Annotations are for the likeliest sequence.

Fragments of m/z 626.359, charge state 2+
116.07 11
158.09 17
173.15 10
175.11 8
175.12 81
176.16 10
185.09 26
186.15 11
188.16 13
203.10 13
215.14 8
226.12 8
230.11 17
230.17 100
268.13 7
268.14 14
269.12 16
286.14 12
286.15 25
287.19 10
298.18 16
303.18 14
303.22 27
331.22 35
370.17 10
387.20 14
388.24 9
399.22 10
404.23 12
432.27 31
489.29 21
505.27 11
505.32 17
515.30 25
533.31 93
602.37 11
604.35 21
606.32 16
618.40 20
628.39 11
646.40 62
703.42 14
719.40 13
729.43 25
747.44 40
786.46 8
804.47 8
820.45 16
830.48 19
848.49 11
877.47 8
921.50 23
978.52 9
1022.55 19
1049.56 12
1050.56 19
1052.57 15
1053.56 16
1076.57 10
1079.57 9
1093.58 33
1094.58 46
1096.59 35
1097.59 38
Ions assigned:
mz,ion
158.09,y1-NH3
175.11,int(TT-CO)
175.12,y1
185.09,int(TT-H2O)
203.10,int(TT)
215.14,int(TL)
230.11,int(TQ)
230.17,whole tag
286.15,y2-NH3
303.18,y2
303.22,a1
331.22,b1
387.20,y3-NH3
404.23,y3
432.27,b2
505.27,y4
505.32,a3
515.30,b3-H2O
533.31,b3
606.32,y5
618.40,a4
628.39,b4-H2O
646.40,b4
719.40,y6
729.43,b5-H2O
747.44,b5
820.45,y7
830.48,b6-H2O
848.49,b6
921.50,y8
Top candidate: (tmt)-TTTLTTTQR - high
Cleavages seen: 8 of 8; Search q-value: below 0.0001; Residues the ladder does not order: none

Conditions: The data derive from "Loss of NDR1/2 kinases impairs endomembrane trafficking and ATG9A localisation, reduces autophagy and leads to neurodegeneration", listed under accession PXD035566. The sample material stems from Mus musculus. Conditions of this sample: strain: C57BL/6J background; material: hippocampus; time: postnatal day 20; extract: total proteome (phospho-enrichment flow-through), high-pH reversed-phase fraction; tmt mix: 5 control and 5 Ndr1/2 double knockout hippocampi; fraction: high-pH fraction 4. The sample was digested using trypsin. Fragmentation was carried out by HCD, with Orbitrap Eclipse as the instrument.